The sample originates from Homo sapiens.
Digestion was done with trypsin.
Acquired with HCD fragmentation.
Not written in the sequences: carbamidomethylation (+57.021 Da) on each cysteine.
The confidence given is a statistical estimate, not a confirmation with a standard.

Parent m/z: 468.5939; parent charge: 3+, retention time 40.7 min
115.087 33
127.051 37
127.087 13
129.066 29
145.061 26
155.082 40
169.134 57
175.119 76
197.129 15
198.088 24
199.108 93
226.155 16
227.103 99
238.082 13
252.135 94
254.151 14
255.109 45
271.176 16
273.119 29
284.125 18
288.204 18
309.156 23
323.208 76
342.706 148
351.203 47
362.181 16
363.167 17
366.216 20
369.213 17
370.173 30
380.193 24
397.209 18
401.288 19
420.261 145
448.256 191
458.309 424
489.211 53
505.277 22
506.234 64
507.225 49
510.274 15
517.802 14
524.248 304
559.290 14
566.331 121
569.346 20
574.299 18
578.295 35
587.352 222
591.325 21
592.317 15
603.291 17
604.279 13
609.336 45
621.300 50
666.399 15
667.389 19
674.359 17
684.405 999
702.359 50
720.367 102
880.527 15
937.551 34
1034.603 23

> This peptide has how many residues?
14 residues in total.

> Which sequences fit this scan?
1) GSQPPGPVPEGLIR, probability 99%

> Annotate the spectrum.
m/z 127.051: b2-18
m/z 127.087: int(PG-28)
m/z 145.061: b2
m/z 155.082: int(PG)
m/z 169.134: int(PV-28)
m/z 175.119: y1
m/z 197.129: int(PV)
m/z 199.108: int(PE-28)
m/z 227.103: int(PE)
m/z 252.135: int(PPG)
m/z 254.151: int(GPV)
m/z 255.109: b3-18
m/z 271.176: y2-17
m/z 273.119: b3
m/z 284.125: int(PEG)
m/z 288.204: y2
m/z 342.706: y6^2
m/z 351.203: int(PGPV)
m/z 370.173: b4
m/z 380.193: int(QPPG)
m/z 397.209: int(PEGL)
m/z 401.288: y3
m/z 448.256: int(PPGPV)
m/z 458.309: y4
m/z 506.234: b6-18
m/z 507.225: b6-17
m/z 517.802: y10^2
m/z 524.248: b6
m/z 566.331: y11^2
m/z 569.346: y5-18
m/z 587.352: y5
m/z 603.291: b7-18
m/z 604.279: b7-17
m/z 621.300: b7
m/z 666.399: y6-18
m/z 684.405: y6
m/z 702.359: b8-18
m/z 720.367: b8
m/z 880.527: y8
m/z 937.551: y9
m/z 1034.603: y10

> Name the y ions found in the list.
y1, y2, y3, y4, y5, y6, y8, y9, y10 and y11.

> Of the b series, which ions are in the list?
b2, b3, b4, b6, b7 and b8.